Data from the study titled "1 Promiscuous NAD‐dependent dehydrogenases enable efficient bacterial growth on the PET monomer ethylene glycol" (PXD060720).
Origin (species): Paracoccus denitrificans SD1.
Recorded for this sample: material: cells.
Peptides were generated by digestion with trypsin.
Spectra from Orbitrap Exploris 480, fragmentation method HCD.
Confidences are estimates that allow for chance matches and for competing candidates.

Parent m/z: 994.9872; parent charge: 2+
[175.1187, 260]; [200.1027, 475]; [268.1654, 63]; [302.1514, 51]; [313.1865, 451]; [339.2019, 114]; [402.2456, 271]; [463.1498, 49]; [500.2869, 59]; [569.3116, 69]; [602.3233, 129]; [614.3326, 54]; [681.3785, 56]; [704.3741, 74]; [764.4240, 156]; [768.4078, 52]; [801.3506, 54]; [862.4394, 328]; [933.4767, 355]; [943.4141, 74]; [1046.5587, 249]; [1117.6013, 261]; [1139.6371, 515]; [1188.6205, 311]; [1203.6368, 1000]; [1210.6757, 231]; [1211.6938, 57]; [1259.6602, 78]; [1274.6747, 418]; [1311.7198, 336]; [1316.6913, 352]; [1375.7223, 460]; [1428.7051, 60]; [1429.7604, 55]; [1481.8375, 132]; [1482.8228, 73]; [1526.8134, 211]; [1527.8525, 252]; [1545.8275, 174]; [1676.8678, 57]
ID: MN[Deamidated]ESPLGAAALAGTGFPIDR
Match confidence: 98%
Modified residues: deamidation on N2
Precursor mass error: -3.8 ppm
Share of listed intensity explained: 46%
Backbone bonds with an ion: 12 of 19
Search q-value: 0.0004
Neutral mass: 1987.960 Da
Order taken from the database: M1-S4, G13-T14, G15-F16, P17-D19
Fragment assignments: {"y1": 175.12, "int GAA": 200.10, "int PLG": 268.17, "int GFP": 302.15, "int LGAA": 313.19, "int PLGA": 339.20, "b4": 463.15, "y4": 500.29, "y6": 704.37, "b8": 801.35, "y8": 862.44, "y9": 933.48, "b10": 943.41, "y10": 1046.56, "y11": 1117.60, "y12": 1188.62, "y13": 1259.66, "y14": 1316.69, "y15": 1429.76, "y16": 1526.81}